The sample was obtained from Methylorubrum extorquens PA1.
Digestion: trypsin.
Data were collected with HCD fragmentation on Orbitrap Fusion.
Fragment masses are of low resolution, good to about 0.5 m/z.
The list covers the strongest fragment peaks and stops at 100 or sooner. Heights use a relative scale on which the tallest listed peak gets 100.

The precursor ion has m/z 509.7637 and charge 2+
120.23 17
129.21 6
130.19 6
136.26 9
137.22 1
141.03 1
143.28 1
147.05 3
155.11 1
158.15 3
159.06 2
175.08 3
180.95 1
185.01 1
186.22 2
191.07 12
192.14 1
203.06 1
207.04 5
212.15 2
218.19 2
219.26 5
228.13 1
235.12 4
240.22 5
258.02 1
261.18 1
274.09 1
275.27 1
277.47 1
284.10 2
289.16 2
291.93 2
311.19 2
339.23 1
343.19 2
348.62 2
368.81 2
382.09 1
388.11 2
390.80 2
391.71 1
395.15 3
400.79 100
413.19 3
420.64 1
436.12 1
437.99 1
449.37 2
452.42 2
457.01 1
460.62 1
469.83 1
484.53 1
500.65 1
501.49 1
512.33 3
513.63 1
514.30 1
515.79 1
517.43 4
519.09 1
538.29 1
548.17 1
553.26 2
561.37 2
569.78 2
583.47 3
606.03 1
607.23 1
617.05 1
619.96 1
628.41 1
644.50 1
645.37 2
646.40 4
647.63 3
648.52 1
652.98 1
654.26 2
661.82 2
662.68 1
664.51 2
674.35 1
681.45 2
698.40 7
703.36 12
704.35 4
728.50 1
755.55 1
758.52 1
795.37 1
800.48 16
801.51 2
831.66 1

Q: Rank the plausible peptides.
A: FAPGEEVAAK [very strong, 99%]

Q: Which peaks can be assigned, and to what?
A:
129.21: y1-H2O
147.05: y1
191.07: a2
219.26: b2
400.79: y8²⁺
517.43: y5
646.40: y6
703.36: y7
704.35: y7+i
800.48: y8

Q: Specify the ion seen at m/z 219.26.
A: The peak at m/z 219.26 comes from b2, that is, the first 2 residues (FA), charge 1+.